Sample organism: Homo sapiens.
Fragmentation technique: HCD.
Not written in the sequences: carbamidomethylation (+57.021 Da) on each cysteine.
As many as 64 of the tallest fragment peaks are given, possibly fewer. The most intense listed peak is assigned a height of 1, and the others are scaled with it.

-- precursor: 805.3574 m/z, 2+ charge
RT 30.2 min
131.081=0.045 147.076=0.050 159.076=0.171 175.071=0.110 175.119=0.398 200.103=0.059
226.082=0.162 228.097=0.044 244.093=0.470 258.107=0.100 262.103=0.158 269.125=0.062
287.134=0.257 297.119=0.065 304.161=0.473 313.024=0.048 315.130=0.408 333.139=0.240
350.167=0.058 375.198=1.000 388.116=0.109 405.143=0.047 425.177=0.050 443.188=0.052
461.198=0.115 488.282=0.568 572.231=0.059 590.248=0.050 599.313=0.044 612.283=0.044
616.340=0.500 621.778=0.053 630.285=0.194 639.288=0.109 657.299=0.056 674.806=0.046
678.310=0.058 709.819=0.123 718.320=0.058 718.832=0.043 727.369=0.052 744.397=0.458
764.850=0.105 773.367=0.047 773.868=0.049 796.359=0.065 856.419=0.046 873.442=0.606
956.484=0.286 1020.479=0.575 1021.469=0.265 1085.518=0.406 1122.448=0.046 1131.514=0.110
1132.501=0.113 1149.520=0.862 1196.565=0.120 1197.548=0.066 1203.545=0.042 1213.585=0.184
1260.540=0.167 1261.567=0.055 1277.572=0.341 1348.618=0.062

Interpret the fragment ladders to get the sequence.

With m/z 805.3574 and charge 2+, the precursor has a neutral mass of 1608.700 Da.

y series (read from the C-terminus; start 19.018, water plus a proton):
y1 175.119: +156.101 = R
y2 304.161: +129.042 = E
y3 375.198: +71.037 = A
y4 488.282: +113.084 = L/I
y5 616.340: +128.058 = Q
y6 744.397: +128.057 = Q
y7 873.442: +129.045 = E
y8 1020.479: +147.037 = M(+15.99)
y9 1149.520: +129.041 = E
y10 1277.572: +128.052 = Q
y11 1348.618: +71.046 = A
Delta (MH+ - last y): 261.09 = a gap (could be C(+57.02) + T, or M(+15.99) + N, in either order)

b series, N-terminal residue first, counted from a proton (1.007):
b2 175.071: +174.064 = maybe S + S
b3 262.103: +87.032 = S
b4 333.139: +71.036 = A
b5 461.198: +128.059 = Q
b6 590.248: +129.050 = E
b ion 1122.448: +532.200 = a gap (residues unknown)

Combined: (174.064 Da)SAQEM[+15.9949]EQQLAER. These steps give only the mass of each gap. Each L may be isoleucine.

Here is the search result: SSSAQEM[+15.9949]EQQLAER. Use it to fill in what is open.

174.064: SS, 174.064 by calculation
Total: 1608.705 Da calculated, 1608.700 Da from the precursor.

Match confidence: very strong
Peak assignments: 131.081 = int SA-CO; 147.076 = a2; 159.076 = int SA; 175.071 = b2; 175.119 = y1; 200.103 = int AQ; 244.093 = b3-H2O; 258.107 = int QE; 262.103 = b3; 287.134 = y2-NH3; 304.161 = y2; 315.130 = b4-H2O; 333.139 = b4; 375.198 = y3; 405.143 = int QEM[+15.9949]; 443.188 = b5-H2O; 461.198 = b5; 488.282 = y4; 572.231 = b6-H2O; 590.248 = b6; 599.313 = y5-NH3; 616.340 = y5; 630.285 = y10-H2O 2+; 639.288 = y10 2+; 674.806 = y11 2+; 709.819 = y12-NH3 2+; 718.320 = y12 2+; 727.369 = y6-NH3; 744.397 = y6; 796.359 = precursor-H2O 2+; 856.419 = y7-NH3; 873.442 = y7; 956.484 = y8-CH4SO; 1020.479 = y8; 1085.518 = y9-CH4SO; 1122.448 = b10; 1131.514 = y9-H2O; 1132.501 = y9-NH3; 1149.520 = y9; 1213.585 = y10-CH4SO; 1260.540 = y10-NH3; 1277.572 = y10; 1348.618 = y11